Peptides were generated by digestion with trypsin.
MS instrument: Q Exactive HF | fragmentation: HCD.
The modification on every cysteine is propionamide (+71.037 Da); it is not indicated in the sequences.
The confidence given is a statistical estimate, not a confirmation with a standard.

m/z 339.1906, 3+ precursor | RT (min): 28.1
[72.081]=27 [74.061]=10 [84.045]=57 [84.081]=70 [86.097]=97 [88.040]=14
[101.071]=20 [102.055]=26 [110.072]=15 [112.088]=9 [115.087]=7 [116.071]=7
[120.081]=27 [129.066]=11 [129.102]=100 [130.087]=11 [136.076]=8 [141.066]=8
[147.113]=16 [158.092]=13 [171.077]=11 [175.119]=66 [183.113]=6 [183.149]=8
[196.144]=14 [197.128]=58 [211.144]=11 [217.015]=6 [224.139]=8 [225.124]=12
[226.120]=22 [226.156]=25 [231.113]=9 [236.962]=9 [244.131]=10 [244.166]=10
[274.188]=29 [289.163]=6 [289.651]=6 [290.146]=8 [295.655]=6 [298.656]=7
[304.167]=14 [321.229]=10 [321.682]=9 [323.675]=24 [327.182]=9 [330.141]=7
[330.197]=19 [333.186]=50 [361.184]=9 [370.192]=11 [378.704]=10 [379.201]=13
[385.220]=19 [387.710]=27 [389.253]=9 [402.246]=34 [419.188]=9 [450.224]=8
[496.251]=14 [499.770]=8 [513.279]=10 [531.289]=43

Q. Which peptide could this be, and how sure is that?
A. QLDKEQVR (99%)

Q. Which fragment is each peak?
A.
86.097: Imm-L/I
84.081: Imm-K-17
175.119: y1
84.045: Imm-E-18
333.186: precursor-18(3+)
531.289: y4
402.246: y3
274.188: y2
387.710: y6(2+)
72.081: Imm-V
102.055: Imm-E
101.071: a1
330.197: y5(2+)
385.220: y3-17
88.040: Imm-D
158.092: y1-17
225.124: b2-17
513.279: y4-18
378.704: y6-18(2+)
244.131: internal DK
112.088: Imm-R-17
321.682: y5-17(2+)
224.139: b2-18
298.656: b5-18(2+)